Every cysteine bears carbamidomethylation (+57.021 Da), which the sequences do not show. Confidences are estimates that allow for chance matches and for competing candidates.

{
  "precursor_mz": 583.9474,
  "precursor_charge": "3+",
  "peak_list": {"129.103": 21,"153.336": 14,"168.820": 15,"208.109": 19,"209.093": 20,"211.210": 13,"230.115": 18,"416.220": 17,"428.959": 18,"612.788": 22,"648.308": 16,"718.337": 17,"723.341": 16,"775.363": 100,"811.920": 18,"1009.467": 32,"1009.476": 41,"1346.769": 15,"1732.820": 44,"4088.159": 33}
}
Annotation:
416.220 → y4
718.337 → y7 +SQS
775.363 → y8 +G
1009.476 → y10 +PH
612.788 → y12^2 +SQ
648.308 → y13^2 +A
208.109 → b2-H2O
209.093 → b2-NH3
723.341 → b7-H2O
Call: QPTQASQPHGSQSPSGR [0.90]
Formula: C70H112N26O27 | Bond coverage: 6 of 16 | Neutral mass: 1748.820 Da

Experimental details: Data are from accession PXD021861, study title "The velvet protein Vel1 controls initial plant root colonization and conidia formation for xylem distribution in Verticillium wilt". Sample organism: Verticillium dahliae JR2. Sample conditions: strain: JR2; material: mycelium; medium: potato dextrose medium; time: 72 h growth; extract: GFP-Trap affinity pull-down. Proteolysis: trypsin. Instrument for these spectra: Q Exactive HF. Fragment peaks have been charge-reduced to 1+ wherever their charge could be determined.